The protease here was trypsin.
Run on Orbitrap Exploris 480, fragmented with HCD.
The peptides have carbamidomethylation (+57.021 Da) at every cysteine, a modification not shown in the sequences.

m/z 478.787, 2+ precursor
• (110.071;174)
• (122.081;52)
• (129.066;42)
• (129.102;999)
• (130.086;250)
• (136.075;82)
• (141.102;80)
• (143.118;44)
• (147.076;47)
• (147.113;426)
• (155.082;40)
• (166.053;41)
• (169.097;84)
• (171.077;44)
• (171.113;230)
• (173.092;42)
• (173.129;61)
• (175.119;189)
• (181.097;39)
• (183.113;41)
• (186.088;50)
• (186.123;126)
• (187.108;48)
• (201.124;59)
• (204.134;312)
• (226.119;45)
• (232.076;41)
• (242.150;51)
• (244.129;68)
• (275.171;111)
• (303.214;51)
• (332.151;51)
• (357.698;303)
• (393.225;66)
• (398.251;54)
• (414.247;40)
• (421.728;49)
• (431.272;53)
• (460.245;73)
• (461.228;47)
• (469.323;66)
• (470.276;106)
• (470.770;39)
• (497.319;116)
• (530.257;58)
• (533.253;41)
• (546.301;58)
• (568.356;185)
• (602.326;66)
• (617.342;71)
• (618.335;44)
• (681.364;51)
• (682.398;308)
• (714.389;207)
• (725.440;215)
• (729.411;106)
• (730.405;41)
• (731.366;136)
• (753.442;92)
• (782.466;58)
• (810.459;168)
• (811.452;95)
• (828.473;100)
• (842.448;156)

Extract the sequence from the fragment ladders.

The precursor ion at m/z 478.787 carries charge 2+, so its neutral mass is 955.559 Da.

y ladder, starting at 19.018 for water plus a proton, read from the C-terminus:
y1 147.113: +128.095 = K
y2 204.134: +57.021 = G
y3 275.171: +71.037 = A
What is left from the last y ion to MH+: 681.40 = unidentified residues

From the N-terminus, the b series, with one proton (1.007) as its origin:
b 398.251: +397.244 = unidentified residues
b 497.319: +99.068 = V
b 568.356: +71.037 = A
b 682.398: +114.042 = N
b 753.442: +71.044 = A
b 810.459: +57.017 = G
Difference between MH+ less water and the last b ion: 128.10 = K

Reading, N- to C-terminus: [397.244 Da]VANAGK (unresolved stretches are given as masses).

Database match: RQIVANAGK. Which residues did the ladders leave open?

397.244 Da is RQI, whose residues add up to 397.244.
Its calculated mass is 955.556 Da, and the precursor gives 955.559.

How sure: high
Annotated peaks:
- y1-H2O, 129.102
- y1-NH3, 130.086
- y1, 147.113
- y2-H2O, 186.123
- y2-NH3, 187.108
- y2, 204.134
- y3, 275.171
- b3, 398.251
- a4, 469.323
- p-NH3(2+), 470.276
- b4, 497.319
- b5, 568.356
- b6, 682.398
- a7, 725.440
- b7, 753.442
- a8, 782.466
- b8, 810.459